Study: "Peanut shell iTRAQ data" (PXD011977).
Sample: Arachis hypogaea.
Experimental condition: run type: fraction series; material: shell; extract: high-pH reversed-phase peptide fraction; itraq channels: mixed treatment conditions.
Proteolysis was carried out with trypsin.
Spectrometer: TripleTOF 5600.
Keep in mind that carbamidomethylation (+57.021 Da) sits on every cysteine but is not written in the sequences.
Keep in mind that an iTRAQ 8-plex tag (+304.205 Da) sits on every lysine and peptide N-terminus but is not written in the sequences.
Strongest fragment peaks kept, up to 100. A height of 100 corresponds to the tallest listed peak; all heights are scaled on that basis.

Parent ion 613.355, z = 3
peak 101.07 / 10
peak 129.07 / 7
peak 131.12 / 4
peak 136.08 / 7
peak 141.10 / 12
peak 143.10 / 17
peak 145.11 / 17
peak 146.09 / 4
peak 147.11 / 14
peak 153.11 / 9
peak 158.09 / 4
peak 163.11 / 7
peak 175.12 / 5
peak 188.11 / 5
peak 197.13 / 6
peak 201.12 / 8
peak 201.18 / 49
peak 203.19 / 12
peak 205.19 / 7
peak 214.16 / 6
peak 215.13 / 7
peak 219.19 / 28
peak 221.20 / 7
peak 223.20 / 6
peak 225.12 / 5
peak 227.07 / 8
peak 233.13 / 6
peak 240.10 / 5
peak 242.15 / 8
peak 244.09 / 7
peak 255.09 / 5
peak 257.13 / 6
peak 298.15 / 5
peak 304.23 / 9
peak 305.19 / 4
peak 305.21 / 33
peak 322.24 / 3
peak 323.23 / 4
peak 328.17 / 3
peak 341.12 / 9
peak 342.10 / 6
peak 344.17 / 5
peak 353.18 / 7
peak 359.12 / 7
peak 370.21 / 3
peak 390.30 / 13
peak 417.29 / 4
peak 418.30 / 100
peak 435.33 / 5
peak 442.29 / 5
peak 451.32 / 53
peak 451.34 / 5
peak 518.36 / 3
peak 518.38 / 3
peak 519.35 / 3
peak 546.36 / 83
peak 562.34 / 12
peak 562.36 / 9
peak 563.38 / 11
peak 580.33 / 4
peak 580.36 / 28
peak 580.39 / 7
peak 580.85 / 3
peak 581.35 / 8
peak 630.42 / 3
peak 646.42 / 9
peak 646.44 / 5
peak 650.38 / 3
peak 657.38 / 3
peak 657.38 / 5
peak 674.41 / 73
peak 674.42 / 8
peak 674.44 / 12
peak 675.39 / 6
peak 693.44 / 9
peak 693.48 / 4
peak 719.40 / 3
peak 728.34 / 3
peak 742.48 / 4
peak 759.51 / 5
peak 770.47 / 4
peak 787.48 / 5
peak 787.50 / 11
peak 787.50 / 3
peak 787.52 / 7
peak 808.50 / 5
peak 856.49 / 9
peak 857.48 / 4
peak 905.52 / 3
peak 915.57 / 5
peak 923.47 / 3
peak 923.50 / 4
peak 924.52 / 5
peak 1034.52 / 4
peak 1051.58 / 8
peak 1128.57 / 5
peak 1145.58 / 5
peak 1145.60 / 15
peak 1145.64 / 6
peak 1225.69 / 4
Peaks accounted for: {"y1 +K": 451.32, "y2 +E": 580.36, "y3 +L": 693.44, "y5 +DD": 923.50, "b1 +L": 418.30, "b2 +Q": 546.36, "b3 +Q": 674.42, "b4 +I": 787.50, "b5 +Q": 915.57, "b7 +DD": 1145.60, "y2-H2O": 562.34, "y6-NH3": 1034.52, "b3-NH3": 657.38, "b4-NH3": 770.47, "b7-NH3": 1128.57, "a1": 390.30, "a2": 518.36, "a3": 646.42, "internal-QDD": 359.12, "internal-QQI": 370.21, "imm(Q)": 101.07, "cleaved tag": 305.21}
Likeliest peptide: LQQIQDDLEK [0.99]
PTMs: only the fixed ones | Calculated mass: 1837.0407 Da | Backbone bonds with an ion: 8 of 9 | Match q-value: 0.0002 | Protein match: Uncharacterized protein (Ahy_A01g000080, A0A445EJD7) | Observed mass: 1837.043 Da | Residues the ladder does not order: none